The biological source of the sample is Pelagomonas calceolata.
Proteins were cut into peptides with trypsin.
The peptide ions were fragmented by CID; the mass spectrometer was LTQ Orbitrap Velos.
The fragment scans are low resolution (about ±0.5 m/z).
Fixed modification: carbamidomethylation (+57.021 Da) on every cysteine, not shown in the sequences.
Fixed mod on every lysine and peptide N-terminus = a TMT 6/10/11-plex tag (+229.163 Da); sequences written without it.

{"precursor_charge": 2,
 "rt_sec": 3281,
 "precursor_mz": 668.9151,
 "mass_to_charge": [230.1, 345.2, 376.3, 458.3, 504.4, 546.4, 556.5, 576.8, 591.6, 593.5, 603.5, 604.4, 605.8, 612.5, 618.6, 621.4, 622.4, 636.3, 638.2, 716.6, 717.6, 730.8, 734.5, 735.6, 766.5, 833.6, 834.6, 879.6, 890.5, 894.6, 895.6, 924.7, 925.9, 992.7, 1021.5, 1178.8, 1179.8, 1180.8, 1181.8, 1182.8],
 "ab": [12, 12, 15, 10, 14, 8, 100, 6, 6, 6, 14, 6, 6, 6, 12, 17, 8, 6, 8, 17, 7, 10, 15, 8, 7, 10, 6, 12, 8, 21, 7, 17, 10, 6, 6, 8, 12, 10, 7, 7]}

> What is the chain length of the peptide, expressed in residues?
It contains 7 residues.

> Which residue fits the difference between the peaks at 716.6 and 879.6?
Observed 163.0, residue mass 163.1, matched to tyrosine (Y).

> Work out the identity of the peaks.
[(376.3, "y1 +K"), (504.4, "y2 +Q"), (603.5, "y3 +V"), (716.6, "y4 +L"), (879.6, "y5 +Y"), (992.7, "y6 +L"), (345.2, "b1 +D"), (458.3, "b2 +L"), (621.4, "b3 +Y"), (734.5, "b4 +L"), (833.6, "b5 +V"), (593.5, "a3"), (604.4, "y3 isotope"), (622.4, "b3 isotope"), (717.6, "y4 isotope"), (735.6, "b4 isotope"), (834.6, "b5 isotope")]

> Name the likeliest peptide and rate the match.
DLYLVQK, probability 0.99

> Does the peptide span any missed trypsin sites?
Count: 0.

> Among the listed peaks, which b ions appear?
b1, b2, b3, b4 and b5.